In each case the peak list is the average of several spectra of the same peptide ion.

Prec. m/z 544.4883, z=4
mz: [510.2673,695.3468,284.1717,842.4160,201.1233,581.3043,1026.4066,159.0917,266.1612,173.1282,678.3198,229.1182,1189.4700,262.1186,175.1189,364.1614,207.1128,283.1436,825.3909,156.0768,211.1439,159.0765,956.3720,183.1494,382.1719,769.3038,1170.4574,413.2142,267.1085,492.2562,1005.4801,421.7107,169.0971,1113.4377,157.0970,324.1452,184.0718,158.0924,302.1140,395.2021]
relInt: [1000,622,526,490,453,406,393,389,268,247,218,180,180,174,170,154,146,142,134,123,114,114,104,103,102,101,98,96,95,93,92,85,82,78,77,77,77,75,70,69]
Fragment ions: 159.0917 -> W immonium, 169.0971 -> internal AP, 184.0718 -> b3-18, 207.1128 -> y3^2+, 262.1186 -> internal FN, 266.1612 -> y2-18, 267.1085 -> internal EH, 283.1436 -> internal NAP, 284.1717 -> y2, 302.1140 -> internal WD, 324.1452 -> internal WH, 364.1614 -> internal PEH, 382.1719 -> internal AYF, 395.2021 -> y3-18, 413.2142 -> y3, 421.7107 -> y7^2+, 492.2562 -> y4-18, 510.2673 -> y4, 581.3043 -> y5, 678.3198 -> y6-17, 695.3468 -> y6, 825.3909 -> y7-17, 842.4160 -> y7, 1005.4801 -> y8, 1170.4574 -> b11
Potential peptides:
#1 GSGEWHGSWDAYFNAPEHK, probable
Modifications: none
Chemical formula: C99H127N27O30
Backbone bonds with an ion: 7 of 18
Residues the ladder does not order: G1-A11, H18-K19

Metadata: The specimen is from Escherichia coli. The peptide ions were fragmented by HCD.